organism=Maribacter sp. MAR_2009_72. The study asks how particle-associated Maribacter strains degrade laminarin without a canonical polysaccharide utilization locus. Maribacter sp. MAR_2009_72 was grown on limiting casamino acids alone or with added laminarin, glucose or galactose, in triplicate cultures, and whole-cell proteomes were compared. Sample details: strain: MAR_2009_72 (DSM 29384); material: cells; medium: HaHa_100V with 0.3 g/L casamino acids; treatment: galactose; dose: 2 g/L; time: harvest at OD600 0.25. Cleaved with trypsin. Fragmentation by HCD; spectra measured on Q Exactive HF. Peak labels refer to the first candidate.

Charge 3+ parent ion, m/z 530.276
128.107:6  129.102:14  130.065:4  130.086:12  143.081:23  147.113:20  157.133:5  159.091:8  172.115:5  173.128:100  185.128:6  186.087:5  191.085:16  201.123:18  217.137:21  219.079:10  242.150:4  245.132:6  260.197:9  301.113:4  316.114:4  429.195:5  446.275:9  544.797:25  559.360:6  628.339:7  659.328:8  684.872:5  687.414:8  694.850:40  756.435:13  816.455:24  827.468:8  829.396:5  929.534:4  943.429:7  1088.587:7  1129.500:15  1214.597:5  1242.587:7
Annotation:
147.11  y1
260.20  y2
446.28  y3
1088.59  y8
544.80  y8++
659.33  y10++
694.85  y11++
201.12  b2
129.10  y1-H2O
130.09  y1-NH3
173.13  a2
157.13  int(IA-CO)
185.13  int(IA)
186.09  int(AN)
301.11  int(AND)
829.40  int(PERPYW)
159.09  W immonium
Proposed peptides:
1. SIANDPERPYWIK (confidence 99%)
Share of listed intensity explained: 58%
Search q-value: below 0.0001
Observed mass: 1587.806 Da
Order not shown by the fragments: S1-I2, N4-D5, P6-Y10